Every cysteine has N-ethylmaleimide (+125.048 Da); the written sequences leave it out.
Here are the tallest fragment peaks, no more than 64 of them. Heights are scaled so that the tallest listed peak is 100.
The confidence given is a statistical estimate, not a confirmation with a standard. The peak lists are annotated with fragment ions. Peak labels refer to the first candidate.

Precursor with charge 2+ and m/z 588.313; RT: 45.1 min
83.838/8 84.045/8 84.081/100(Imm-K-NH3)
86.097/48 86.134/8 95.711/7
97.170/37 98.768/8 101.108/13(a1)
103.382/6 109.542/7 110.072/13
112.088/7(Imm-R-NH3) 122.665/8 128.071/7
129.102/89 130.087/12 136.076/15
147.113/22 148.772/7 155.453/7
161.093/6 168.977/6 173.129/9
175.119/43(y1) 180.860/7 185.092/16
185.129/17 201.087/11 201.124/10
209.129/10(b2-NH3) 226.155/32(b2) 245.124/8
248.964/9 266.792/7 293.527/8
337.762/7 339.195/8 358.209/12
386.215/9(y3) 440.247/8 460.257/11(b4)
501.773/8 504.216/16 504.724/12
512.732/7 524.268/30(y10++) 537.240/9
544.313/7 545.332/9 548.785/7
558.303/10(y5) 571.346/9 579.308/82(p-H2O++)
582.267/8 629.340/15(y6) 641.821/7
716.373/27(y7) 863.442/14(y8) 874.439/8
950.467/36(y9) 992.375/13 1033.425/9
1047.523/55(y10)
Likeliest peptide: KPSFSAATPNR
Confidence: 0.99
Other contenders: none close
PTMs: none
Formula: C51H82N16O16
Precursor neutral mass: 1174.611 Da
Order not fixed by the main ion series: A7-T8, P9-N10

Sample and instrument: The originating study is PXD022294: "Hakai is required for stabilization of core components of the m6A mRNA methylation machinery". The sample derives from Drosophila melanogaster. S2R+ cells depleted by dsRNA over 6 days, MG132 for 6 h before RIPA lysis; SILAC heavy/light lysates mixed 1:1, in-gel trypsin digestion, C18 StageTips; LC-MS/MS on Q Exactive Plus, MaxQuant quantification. Conditions of this sample: strain: S2R+; material: cells; genotype: control knockdown (lacZ dsRNA). Enzymatic digestion was performed using trypsin. Recorded with HCD fragmentation (instrument: Q Exactive Plus).